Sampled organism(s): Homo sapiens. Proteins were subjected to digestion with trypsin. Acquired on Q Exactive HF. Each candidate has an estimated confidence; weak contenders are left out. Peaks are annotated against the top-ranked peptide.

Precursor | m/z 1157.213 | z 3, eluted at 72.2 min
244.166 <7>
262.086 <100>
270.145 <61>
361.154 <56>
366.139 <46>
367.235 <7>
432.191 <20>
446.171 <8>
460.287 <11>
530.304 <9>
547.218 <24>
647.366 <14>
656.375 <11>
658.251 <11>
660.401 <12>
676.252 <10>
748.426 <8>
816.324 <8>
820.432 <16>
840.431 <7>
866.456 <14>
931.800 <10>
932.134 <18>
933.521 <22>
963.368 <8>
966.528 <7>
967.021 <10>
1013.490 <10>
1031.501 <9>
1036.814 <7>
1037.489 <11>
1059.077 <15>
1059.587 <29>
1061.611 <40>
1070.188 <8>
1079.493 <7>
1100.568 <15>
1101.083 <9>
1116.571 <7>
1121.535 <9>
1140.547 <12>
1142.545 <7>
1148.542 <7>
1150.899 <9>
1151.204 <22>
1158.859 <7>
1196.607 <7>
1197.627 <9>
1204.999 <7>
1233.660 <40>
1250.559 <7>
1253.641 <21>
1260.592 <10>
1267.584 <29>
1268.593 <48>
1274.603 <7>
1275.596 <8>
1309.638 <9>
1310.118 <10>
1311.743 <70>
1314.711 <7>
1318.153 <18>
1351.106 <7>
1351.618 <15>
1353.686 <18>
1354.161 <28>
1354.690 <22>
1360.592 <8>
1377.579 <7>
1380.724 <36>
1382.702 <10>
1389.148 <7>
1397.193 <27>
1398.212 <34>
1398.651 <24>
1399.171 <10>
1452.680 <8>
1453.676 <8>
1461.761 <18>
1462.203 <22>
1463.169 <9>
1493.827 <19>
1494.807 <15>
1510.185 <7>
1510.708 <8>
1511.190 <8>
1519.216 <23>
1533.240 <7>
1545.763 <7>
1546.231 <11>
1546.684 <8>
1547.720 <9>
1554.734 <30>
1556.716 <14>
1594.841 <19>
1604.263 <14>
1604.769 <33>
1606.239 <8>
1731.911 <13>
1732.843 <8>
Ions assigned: y4 at 460.287 | y6 at 660.401 | y7 at 820.432 | y8 at 933.521 | y9 at 1061.611 | y11 at 1233.660 | y12 at 1380.724 | y13 at 1493.827 | y14 at 1594.841 | y15 at 1731.911 | y15++ at 866.456 | y17++ at 966.528 | y18++ at 1059.587 | y23++ at 1354.161 | y25++ at 1462.203 | y28++ at 1604.769 | b2 at 262.086 | b3 at 361.154 | b4 at 432.191 | b5 at 547.218 | b6 at 676.252 | b9 at 963.368 | b21++ at 1204.999 | y22-H2O++ at 1309.638 | y22-NH3++ at 1310.118 | y24-NH3++ at 1389.148 | y25-NH3++ at 1453.676 | y26-H2O++ at 1510.708 | y26-NH3++ at 1511.190 | y27-H2O++ at 1546.231 | b6-H2O at 658.251 | b8-H2O at 816.324 | parent-H2O+++ at 1151.204 | internal-C[+57.0215]VAD at 446.171
Putative peptide: TC[+57.0215]VADESAENC[+57.0215]DK[+58.0055]SLHTLFGDKLC[+57.0215]TVATLR, 75%